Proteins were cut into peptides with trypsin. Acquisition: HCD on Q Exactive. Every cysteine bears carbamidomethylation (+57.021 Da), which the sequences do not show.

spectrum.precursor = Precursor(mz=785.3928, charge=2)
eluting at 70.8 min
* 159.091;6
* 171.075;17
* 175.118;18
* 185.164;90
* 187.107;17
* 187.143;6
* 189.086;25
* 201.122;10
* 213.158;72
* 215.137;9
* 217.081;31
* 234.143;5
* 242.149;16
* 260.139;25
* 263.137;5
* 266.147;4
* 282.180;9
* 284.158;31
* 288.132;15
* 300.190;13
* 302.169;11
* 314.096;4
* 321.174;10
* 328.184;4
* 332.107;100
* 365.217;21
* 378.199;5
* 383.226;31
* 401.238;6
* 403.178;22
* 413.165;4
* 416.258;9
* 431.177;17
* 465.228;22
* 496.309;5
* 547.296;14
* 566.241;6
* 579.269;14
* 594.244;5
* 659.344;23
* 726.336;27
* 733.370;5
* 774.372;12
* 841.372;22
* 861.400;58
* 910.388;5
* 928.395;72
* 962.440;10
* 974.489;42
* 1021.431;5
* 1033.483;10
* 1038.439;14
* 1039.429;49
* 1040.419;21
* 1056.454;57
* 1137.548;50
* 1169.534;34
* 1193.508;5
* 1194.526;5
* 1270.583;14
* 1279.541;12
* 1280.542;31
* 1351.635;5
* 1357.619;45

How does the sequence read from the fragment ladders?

Converting the precursor at m/z 785.3928 (2+) to neutral mass gives 1568.771 Da.

y ladder, read from the C-terminal end, beginning with water plus a proton (19.018):
y2 234.143: +215.125 = a gap consistent with K + S
y3 321.174: +87.031 = S
y4 378.199: +57.025 = G
y5 465.228: +87.029 = S
y6 579.269: +114.041 = N
y7 726.336: +147.067 = F
y8 841.372: +115.036 = D
y9 928.395: +87.023 = S
y10 1056.454: +128.059 = Q
y11 1169.534: +113.080 = L/I
y12 1270.583: +101.049 = T
y13 1357.619: +87.036 = S
Between the last y ion and the whole peptide (MH+): 212.16 = a gap consistent with L/I + V

We read the b series from the N-terminus, starting from a proton (1.007):
b2 213.158: +212.151 = a gap consistent with L/I + V
b3 300.190: +87.032 = S
b4 401.238: +101.048 = T

The steps fix (212.151 Da)STLQSDFNSGS(215.125 Da), where a mass stands for residues that they leave open. Read L as L or I.

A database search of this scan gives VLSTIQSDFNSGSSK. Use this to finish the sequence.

- VL: calculated 212.152, observed 212.151
- SK: calculated 215.127, observed 215.125
Its calculated mass is 1568.768 Da, and the precursor gives 1568.771.

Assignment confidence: near certain, 99%
Ions assigned:
int(ST-H2O) 171.075
a2 185.164
int(TI-CO) 187.143
int(ST) 189.086
int(LS) 201.122
b2 213.158
int(TI) 215.137
y2 234.143
int(IQ) 242.149
b3-H2O 282.180
int(LST-H2O) 284.158
b3 300.190
int(LST) 302.169
y3 321.174
y4 378.199
b4-H2O 383.226
b4 401.238
y5 465.228
b5-H2O 496.309
y6 579.269
y7 726.336
y8 841.372
y9-H2O 910.388
y9 928.395
y10-H2O 1038.439
y10-NH3 1039.429
y10 1056.454
y11 1169.534
y12 1270.583
y13 1357.619
Apparently also in the isolation window: SEDVYISDNELQR (2+, m/z 784.37): y1 175.118, b2 217.081, b3 332.107, y3 416.258, b4 431.177, y5 659.344, y6 774.372, y7 861.400, y8 974.489, y9 1137.548, y11 1351.635